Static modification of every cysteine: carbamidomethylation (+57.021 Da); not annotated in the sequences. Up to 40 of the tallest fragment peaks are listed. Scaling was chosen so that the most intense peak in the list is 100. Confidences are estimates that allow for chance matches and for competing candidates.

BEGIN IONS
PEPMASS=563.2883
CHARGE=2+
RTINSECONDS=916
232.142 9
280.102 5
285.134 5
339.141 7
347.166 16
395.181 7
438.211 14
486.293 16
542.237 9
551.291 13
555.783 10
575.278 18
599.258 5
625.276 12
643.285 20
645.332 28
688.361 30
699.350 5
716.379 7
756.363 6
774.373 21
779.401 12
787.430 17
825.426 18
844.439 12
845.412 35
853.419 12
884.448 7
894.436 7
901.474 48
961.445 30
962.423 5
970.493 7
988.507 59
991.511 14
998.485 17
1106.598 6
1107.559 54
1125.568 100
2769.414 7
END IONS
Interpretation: HSNVLIDDGR (50%); else HSNVIIDDGR (50%)
Peak identities for the leading candidate: [(1125.568, "parent"), (988.507, "y9"), (901.474, "y8"), (688.361, "y6"), (575.278, "y5"), (787.430, "y7"), (347.166, "y3"), (438.211, "b4"), (551.291, "b5"), (779.401, "b7"), (232.142, "y2"), (970.493, "y9-H2O"), (894.436, "b8"), (339.141, "b3"), (884.448, "y8-NH3")]

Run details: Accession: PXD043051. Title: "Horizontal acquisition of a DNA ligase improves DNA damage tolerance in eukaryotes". This sample is of Adineta vaga origin. Sample details: material: whole animal soluble protein extract. Digested with trypsin. MS used: timsTOF Pro.